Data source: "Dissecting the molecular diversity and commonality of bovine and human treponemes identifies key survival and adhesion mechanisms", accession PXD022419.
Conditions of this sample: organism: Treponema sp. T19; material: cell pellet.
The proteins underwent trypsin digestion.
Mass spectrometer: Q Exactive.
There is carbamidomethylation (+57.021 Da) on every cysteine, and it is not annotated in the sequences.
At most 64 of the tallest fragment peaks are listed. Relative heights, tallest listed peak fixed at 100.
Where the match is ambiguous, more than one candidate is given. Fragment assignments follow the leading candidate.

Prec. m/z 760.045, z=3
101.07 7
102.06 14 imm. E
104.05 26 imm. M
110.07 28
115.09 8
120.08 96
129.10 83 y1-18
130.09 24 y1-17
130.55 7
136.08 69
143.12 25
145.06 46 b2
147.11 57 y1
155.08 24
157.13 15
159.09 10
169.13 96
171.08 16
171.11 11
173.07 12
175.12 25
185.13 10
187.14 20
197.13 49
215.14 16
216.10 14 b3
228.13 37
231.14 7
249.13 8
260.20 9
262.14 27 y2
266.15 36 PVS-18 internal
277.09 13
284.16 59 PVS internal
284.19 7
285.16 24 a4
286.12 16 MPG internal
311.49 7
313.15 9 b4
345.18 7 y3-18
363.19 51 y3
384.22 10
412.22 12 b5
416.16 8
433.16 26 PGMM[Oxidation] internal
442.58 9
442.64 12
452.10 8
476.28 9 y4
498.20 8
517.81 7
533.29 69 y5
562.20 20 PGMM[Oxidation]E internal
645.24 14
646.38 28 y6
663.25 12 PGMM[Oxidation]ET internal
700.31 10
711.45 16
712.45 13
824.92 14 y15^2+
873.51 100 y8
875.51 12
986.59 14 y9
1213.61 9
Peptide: SGAPVSMPGMM[Oxidation]ETILNLGLTDK
How sure: 60%
Also possible: SGAPVSMPGM[Oxidation]METILNLGLTDK (40%)
Too few site-determining ions to place the modification firmly.